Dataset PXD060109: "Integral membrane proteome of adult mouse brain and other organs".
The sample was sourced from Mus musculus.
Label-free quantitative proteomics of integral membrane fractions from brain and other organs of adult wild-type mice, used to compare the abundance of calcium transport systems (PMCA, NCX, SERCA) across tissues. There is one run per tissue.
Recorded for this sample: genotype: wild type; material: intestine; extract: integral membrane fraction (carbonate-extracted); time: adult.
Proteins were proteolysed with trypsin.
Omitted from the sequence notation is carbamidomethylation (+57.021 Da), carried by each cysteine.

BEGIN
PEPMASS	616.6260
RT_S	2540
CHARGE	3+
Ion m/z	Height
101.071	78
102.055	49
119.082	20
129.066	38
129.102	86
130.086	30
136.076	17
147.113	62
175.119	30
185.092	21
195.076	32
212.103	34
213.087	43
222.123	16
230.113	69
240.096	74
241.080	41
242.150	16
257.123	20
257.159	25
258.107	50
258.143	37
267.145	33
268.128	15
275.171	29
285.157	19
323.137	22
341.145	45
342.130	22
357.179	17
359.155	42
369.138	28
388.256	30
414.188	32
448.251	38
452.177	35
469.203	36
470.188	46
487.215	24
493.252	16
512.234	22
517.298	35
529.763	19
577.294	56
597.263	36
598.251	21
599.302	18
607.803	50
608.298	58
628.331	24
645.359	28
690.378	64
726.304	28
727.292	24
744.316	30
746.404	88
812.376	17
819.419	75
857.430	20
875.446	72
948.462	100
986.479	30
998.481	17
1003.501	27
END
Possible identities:
- QQETQETQETQELQK, probability 0.99
Chemical formula: C74H122N22O33 | Error: +0.9 ppm | Explained intensity: 61% | Bond coverage: 11 of 14 | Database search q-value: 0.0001 | From protein: Interferon alpha-inducible protein 27-like protein 2B (Ifi27l2b, Q8VC49) | Position in protein: 260-274 | Protein's organism: Mus musculus | Measured neutral mass: 1846.856 Da | Order not shown by the fragments: E3-T4, Q5-E6
Identified fragments: y1 +K 147.113, y2 +Q 275.171, y3 +L 388.256, y4 +E 517.298, y5 +Q 645.359, y6 +T 746.404, y7 +E 875.446, y8 +Q 1003.501, b2 +QQ 257.123, b4 +ET 487.215, b6 +QE 744.316, y1-H2O 129.102, y1-NH3 130.086, y2-H2O 257.159, y2-NH3 258.143, y5-NH3 628.331, y7-H2O 857.430, y8-NH3 986.479, y8-H2O++ 493.252, y10-H2O++ 608.298, b2-NH3 240.096, b3-NH3 369.138, b4-H2O 469.203, b4-NH3 470.188, b5-H2O 597.263, b5-NH3 598.251, b6-H2O 726.304, b6-NH3 727.292, a1 101.071, int(TQ-H2O) 212.103, int(TQ) 230.113, int(LQ) 242.150, int(QE) 258.107, int(QET-H2O) 341.145, int(QET) 359.155, imm E 102.055